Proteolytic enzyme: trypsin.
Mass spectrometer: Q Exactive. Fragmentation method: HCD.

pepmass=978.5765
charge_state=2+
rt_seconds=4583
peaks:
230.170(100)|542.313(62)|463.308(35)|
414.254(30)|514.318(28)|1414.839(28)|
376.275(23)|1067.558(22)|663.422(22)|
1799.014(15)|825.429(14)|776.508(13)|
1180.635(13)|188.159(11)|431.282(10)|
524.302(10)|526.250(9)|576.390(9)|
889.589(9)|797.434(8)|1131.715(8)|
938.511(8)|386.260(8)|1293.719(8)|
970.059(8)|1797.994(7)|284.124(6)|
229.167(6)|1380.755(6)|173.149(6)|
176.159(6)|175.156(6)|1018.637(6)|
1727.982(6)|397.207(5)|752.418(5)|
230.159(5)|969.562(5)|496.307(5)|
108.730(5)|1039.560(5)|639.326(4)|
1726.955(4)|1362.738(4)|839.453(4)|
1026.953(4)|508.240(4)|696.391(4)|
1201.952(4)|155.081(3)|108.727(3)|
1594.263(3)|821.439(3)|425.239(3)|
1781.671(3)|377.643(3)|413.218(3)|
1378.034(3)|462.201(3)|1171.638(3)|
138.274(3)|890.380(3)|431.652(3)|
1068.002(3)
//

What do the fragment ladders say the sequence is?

The precursor m/z of 978.5765 at charge 2+ translates to a neutral mass of 1955.138 Da.

y series, read from the C-terminus, beginning at water plus a proton (19.018):
y1 376.275: +357.257 = K(+229.16)
y2 463.308: +87.033 = S
y3 576.390: +113.082 = L/I
y4 663.422: +87.032 = S
y5 776.508: +113.086 = L/I
y6 889.589: +113.081 = L/I
y7 1018.637: +129.048 = E
y8 1131.715: +113.078 = L/I
y 1414.839: +283.124 = possibly P + W
MH+ exceeds the last y ion by 541.31, corresponding to a gap, not read here

b ladder, starting at 1.007 for a proton, read from the N-terminus:
b2 414.254: +413.247 = possibly P + S, after taking off the terminal +229.16
b3 542.313: +128.059 = Q
b5 696.391: +154.078 = possibly G + P
b6 825.429: +129.038 = E
b7 938.511: +113.082 = L/I
b8 1067.558: +129.047 = E
b9 1180.635: +113.077 = L/I
b10 1293.719: +113.084 = L/I
b11 1380.755: +87.036 = S
Beyond the last b ion, up to the whole peptide (MH+, less water): 557.38 = a gap, not read here

These singly charged ions give only part of the sequence: [413.247 Da]Q[154.078 Da]ELELLSLSK[+229.1629]. Each L may be isoleucine.

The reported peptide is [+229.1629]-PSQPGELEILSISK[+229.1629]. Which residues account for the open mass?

[+229.1629]-PS weighs 413.248, for the gap of 413.247.
PG weighs 154.074, for the gap of 154.078.
The whole peptide comes to 1955.134 Da, against 1955.138 measured.

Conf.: secure, 99%
Identified fragments:
- 155.08: int. PG
- 230.17: whole tag
- 284.12: int. PGE
- 376.28: y1
- 386.26: a2
- 397.21: int. PGEL
- 414.25: b2
- 463.31: y2
- 514.32: a3
- 524.30: b3-18
- 526.25: int. PGELE
- 542.31: b3
- 576.39: y3
- 663.42: y4
- 696.39: b5
- 776.51: y5
- 797.43: a6
- 825.43: b6
- 889.59: y6
- 938.51: b7
- 969.56: prec-18^2
- 970.06: prec-17^2
- 1018.64: y7
- 1039.56: a8
- 1067.56: b8
- 1131.72: y8
- 1180.64: b9
- 1293.72: b10
- 1362.74: b11-18
- 1380.76: b11
- 1414.84: y11